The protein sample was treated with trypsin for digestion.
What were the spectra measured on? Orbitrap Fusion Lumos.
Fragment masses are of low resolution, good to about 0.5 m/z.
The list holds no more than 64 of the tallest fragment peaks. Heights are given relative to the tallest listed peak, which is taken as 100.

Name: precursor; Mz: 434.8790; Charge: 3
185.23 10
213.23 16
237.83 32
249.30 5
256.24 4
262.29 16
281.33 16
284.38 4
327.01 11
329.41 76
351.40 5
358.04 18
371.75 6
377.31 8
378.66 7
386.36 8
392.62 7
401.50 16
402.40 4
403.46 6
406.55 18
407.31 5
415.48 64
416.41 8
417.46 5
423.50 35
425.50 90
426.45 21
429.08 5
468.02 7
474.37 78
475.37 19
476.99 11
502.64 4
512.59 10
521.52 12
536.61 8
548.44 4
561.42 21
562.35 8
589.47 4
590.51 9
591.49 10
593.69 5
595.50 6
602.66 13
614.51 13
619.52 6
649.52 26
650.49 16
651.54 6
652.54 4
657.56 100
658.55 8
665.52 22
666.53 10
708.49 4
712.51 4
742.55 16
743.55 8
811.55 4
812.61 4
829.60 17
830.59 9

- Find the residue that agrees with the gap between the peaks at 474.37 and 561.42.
  The observed gap, 87.05, agrees with the residue mass of serine (S), 87.03.

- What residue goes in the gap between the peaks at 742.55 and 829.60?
  A gap of 87.05 fits serine (S), residue mass 87.03.

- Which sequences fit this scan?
  VNHPFFSPDSR - 0.99

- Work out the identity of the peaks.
  y4++ 237.83
y2 262.29
y5++ 281.33
b3 351.40
b6++ 371.75
y3 377.31
b7-H2O++ 406.55
b7++ 415.48
y4 474.37
y4 isotope 475.37
y8++ 476.99
b9-H2O++ 512.59
b9++ 521.52
y5 561.42
y5 isotope 562.35
b5 595.50
y10++ 602.66
y6 708.49
b6 742.55
b6 isotope 743.55
b7-H2O 811.55
b7 829.60
b7 isotope 830.59

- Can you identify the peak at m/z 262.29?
  The signal at m/z 262.29 is annotated y2: the last 2 residues (SR), charge 1+.

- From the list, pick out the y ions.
  y2, y3, y4, y5, y6, y8 and y10.